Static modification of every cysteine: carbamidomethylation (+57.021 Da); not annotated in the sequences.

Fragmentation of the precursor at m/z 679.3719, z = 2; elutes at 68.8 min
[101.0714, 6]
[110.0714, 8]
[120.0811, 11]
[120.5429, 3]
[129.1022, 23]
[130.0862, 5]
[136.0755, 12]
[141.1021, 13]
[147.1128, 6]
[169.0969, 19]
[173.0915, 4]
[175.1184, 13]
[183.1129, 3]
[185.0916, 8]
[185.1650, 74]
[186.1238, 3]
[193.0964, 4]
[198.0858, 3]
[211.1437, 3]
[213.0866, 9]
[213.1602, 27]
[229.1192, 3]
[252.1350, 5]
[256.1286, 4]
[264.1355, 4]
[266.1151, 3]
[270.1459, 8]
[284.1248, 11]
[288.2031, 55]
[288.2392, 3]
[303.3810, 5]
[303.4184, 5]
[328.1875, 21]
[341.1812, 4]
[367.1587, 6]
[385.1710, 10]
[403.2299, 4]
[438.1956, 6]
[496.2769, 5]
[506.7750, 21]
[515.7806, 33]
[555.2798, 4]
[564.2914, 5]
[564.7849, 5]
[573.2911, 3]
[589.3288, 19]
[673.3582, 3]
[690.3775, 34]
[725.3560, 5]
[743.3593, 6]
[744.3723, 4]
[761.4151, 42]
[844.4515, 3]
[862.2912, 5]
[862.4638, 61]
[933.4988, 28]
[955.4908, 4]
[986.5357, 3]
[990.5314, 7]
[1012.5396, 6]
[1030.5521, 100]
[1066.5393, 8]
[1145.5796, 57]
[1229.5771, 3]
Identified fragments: y1 = 175.1184; y2 = 288.2031; y3 = 403.2299; y5 = 589.3288; y6 = 690.3775; y7 = 761.4151; y8 = 862.4638; y9 = 933.4988; y10 = 1030.5521; y10++ = 515.7806; y11 = 1145.5796; y11++ = 573.2911; b2 = 213.1602; b3 = 328.1875; b5 = 496.2769; y6-NH3 = 673.3582; y8-H2O = 844.4515; y10-H2O = 1012.5396; y10-H2O++ = 506.7750; y11-H2O++ = 564.2914; y11-NH3++ = 564.7849; a2 = 185.1650; int. PA-CO = 141.1021; int. PA = 169.0969; int. AT = 173.0915; int. DP-CO = 185.0916; int. DP = 213.0866; int. ID = 229.1192; int. PAT-H2O = 252.1350; int. PAT = 270.1459; int. DPA = 284.1248; int. PATA = 341.1812; int. DPAT = 385.1710
Possible identities:
1. VIDPATATSVDLR (prob. 99%)
Molecular formula: C58H100N16O21; Theoretical neutral mass: 1356.7249 Da; Matched intensity: 81%; Cleavages seen: 10 of 12; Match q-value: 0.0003; Protein match: T-complex protein 1 subunit delta (CCT4, P50991); Location: 194-206; Taxon: Homo sapiens; Precursor neutral mass: 1356.729 Da; Order not fixed by the main ion series: V1-I2, S9-V10

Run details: Sample: Homo sapiens. The proteins were cleaved with trypsin. Data were collected with HCD fragmentation on Q Exactive HF.